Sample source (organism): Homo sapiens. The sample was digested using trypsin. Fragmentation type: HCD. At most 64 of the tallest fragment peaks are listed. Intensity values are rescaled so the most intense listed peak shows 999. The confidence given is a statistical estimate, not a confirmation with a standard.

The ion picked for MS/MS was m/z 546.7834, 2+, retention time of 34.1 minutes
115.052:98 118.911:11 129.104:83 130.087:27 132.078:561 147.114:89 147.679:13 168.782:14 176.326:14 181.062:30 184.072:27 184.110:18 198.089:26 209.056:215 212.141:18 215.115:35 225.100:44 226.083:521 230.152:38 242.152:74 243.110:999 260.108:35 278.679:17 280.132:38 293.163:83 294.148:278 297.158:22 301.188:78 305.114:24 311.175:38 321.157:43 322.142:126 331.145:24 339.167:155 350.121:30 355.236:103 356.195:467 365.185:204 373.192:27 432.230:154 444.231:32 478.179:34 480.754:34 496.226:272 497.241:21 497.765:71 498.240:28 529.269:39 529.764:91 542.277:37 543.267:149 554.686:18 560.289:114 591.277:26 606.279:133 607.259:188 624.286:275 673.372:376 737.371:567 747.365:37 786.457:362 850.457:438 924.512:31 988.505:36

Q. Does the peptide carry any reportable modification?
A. Yes, this peptide has oxidation on M8.

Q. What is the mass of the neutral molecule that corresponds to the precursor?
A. With 1.00728 as the proton mass, (m/z − 1.00728) × 2 = 1091.552 Da.

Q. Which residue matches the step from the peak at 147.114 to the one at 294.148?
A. Measured gap 147.034 versus residue mass 147.035: a match to methionine (M) with oxidation.

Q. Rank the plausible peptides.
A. NQLIQMAM(ox)K
Estimated confidence: 99%
Close rivals: -

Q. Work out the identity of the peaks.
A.
ion	m/z
b2	243.11
y6	737.37
b2-17	226.08
b3	356.20
y7	850.46
y6-64	673.37
y7-64	786.46
y2	294.15
y5	624.29
y4	496.23
y3	365.19
y5-17	607.26
b3-17	339.17
y4-64	432.23
y5-64	560.29
int. QLI	355.24
y1	147.11
y1-18	129.10
y3-64	301.19
int. QL	242.15
b2-18	225.10
y2-64	230.15
a2	215.12
int. QM	260.11
int. QMAM(ox)	478.18
int. IQMA	444.23
int. MAM(ox)	350.12
y1-17	130.09
int. IQM	373.19
int. QMA	331.15

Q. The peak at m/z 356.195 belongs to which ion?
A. The signal at m/z 356.195 is annotated b3: the first 3 residues (NQL), charge 1+.

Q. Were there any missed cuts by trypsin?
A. Missed sites: 0.